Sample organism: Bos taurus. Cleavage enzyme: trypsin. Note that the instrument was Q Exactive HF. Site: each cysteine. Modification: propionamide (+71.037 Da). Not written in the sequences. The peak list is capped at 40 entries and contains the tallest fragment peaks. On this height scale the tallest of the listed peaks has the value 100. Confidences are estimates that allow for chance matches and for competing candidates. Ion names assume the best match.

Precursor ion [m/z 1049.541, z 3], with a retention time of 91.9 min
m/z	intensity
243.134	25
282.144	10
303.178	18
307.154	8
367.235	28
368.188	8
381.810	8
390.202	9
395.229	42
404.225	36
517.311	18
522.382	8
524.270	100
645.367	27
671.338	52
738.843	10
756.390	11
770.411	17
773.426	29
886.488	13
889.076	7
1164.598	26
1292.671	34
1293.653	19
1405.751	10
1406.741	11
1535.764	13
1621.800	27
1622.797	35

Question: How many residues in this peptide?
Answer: It has 29 residues.

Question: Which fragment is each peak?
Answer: y3 +GAR 303.178; y4 +T 404.225; y5 +L 517.311; y6 +Q 645.367; y7 +Q 773.426; y10 +DYL 1164.598; y11 +Q 1292.671; y12 +I 1405.751; y14 +SE 1621.800; b3 +(-17.03)-QGL 282.144; b4 +L 395.229; b5 +E 524.270; b6 +F 671.338; b7 +V 770.411; y7-NH3 756.390; a4 367.235; int LE 243.134; int LEF 390.202; y14 iso1 1622.797

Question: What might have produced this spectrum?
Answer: (-17.03)-QGLLEFVDITAAGNISEIQDYLQQLTGAR
Certainty: 0.99
Also possible: -

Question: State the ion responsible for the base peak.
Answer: Assignment for m/z 524.270: b5, i.e. the first 5 residues (QGLLE), charge 1+.